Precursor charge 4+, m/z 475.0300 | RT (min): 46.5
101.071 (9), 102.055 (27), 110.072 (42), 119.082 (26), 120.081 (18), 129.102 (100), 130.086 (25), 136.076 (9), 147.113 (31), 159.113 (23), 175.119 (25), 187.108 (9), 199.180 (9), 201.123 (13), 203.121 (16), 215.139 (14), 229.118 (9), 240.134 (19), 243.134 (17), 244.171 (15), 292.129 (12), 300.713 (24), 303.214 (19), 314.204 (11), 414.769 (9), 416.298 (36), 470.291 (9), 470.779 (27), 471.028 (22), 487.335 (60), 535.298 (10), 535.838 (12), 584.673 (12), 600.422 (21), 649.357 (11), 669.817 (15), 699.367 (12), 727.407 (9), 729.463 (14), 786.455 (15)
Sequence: KQELAEKLEVEIAIKR (0.90)
Calculated mass: 1896.1044 Da | Mass error: -7.1 ppm | Bond coverage: 10 of 15 | Precursor neutral mass: 1896.091 Da
Annotated peaks:
101.07 Q immonium
102.06 E immonium
120.08 b2-H2O^2
175.12 y1
201.12 int(EV-CO)
215.14 int(EL-CO)
229.12 int(EV)
240.13 b2-NH3
243.13 int(EL)
244.17 y4^2
300.71 y5^2
303.21 y2
414.77 y7^2
416.30 y3
470.78 b8^2
487.34 y4
535.30 b9^2
535.84 y9^2
600.42 y5
649.36 b11^2
699.37 b6
729.46 y6

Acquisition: Sample species: Homo sapiens. Sample conditions: tag: HA. The proteins underwent trypsin digestion. For these spectra the fragmentation method was HCD.